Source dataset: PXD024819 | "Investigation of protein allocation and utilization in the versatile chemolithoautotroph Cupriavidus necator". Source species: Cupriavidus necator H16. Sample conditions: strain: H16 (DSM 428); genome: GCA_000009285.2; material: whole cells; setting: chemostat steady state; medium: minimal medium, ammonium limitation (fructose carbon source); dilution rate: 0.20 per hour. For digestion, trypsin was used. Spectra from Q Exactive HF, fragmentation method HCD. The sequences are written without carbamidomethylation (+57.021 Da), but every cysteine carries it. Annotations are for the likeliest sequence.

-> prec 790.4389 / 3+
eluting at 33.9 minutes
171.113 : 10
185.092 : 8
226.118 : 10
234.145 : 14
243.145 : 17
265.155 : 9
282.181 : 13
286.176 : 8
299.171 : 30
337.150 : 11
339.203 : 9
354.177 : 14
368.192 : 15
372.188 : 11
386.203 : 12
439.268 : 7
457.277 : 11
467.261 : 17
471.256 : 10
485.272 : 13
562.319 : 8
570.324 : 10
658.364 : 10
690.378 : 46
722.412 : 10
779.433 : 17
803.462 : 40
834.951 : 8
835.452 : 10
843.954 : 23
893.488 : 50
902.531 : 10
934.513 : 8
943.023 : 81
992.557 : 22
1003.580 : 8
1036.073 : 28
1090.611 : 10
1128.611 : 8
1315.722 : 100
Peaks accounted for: 171.113 = b2 | 226.118 = int(PGA) | 234.145 = y2 | 243.145 = int(NK) | 286.176 = int(SVV) | 299.171 = b3 | 354.177 = int(ENK-H2O) | 368.192 = b4-H2O | 372.188 = int(ENK) | 386.203 = b4 | 457.277 = a5 | 467.261 = b5-H2O | 471.256 = int(VENK) | 485.272 = b5 | 562.319 = y5 | 658.364 = y14 2+ | 690.378 = y7 | 722.412 = y15 2+ | 779.433 = y16 2+ | 803.462 = y8 | 834.951 = y17-H2O 2+ | 835.452 = y17-H2O 2+ isotope | 843.954 = y17 2+ | 893.488 = y18 2+ | 902.531 = y9 | 934.513 = y19-NH3 2+ | 943.023 = y19 2+ | 992.557 = y20 2+ | 1003.580 = y10 | 1036.073 = y21 2+ | 1090.611 = y11 | 1128.611 = y23 2+ | 1315.722 = y14
Candidate sequences:
1) LGQSVVVENKPGASTVIGATQVSK, secure
Error: -0.6 ppm | Bond coverage: 17 of 23 | Protein's organism: Cupriavidus necator | Residues the ladder does not order: P11-A13, G18-A19, T20-V22, S23-K24